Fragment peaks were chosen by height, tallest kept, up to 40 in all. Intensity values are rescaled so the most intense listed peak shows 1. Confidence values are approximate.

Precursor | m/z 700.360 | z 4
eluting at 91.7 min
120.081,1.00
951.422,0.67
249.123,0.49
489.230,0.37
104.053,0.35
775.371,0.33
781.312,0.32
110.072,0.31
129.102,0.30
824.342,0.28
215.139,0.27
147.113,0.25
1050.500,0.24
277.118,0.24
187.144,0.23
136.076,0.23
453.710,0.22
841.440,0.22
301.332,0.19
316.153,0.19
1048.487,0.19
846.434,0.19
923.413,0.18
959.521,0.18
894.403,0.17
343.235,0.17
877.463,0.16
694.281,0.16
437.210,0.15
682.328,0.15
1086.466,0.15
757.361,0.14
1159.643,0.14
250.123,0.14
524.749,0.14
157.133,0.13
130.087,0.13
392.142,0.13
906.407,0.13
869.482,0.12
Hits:
1) FEN(deam)AFLSHVISQHQSLLGNIRSDGK, probability 55%
2) FENAFLSHVISQ(deam)HQSLLGNIRSDGK, probability 10%
3) FENAFLSHVISQHQ(deam)SLLGNIRSDGK, probability 10%
4) something else, probability 25%
These differ only in where the modification sits.
Observed mass: 2797.411 Da
Annotated peaks for the first candidate:
- immonium H, 110.07
- immonium F, 120.08
- y1-H2O, 129.10
- y1-NH3, 130.09
- y1, 147.11
- a2, 249.12
- b2, 277.12
- b3, 392.14
- y23³⁺, 841.44
- y8, 846.43
- y9, 959.52
- y11, 1159.64

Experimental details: The analysed material came from Mus musculus. The sample: strain: C57BL/10J; extract: SDS lysate, MED FASP LysC and trypsin digest. The proteins had been digested by trypsin. Spectra from Q Exactive HF, fragmentation method HCD.